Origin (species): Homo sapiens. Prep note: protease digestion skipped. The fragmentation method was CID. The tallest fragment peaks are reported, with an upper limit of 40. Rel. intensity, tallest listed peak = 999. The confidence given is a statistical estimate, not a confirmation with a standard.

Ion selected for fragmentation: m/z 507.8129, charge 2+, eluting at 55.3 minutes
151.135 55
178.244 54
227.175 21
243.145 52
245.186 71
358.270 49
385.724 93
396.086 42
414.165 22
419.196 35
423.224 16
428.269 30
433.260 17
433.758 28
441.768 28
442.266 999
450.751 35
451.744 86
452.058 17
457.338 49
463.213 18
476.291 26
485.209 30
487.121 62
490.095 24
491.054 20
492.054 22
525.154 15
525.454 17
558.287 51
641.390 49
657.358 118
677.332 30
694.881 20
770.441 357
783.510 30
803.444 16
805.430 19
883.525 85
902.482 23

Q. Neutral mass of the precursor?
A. 1013.611 Da, from (m/z − 1.00728) × 2.

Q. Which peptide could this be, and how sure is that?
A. NKTDVVLIL
ID confidence: secure

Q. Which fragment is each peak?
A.
442.266  b8^2
770.441  b7
657.358  b6
385.724  b7^2
883.525  b8
245.186  y2
243.145  b2
558.287  b5
457.338  y4
358.270  y3
227.175  y2-H2O
433.260  b8-H2O^2

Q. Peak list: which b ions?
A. b2, b5, b6, b7 and b8.

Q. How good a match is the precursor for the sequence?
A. Referenced to the computed m/z of 507.8133, the error is -0.8 ppm.

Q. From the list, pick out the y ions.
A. y2, y3 and y4.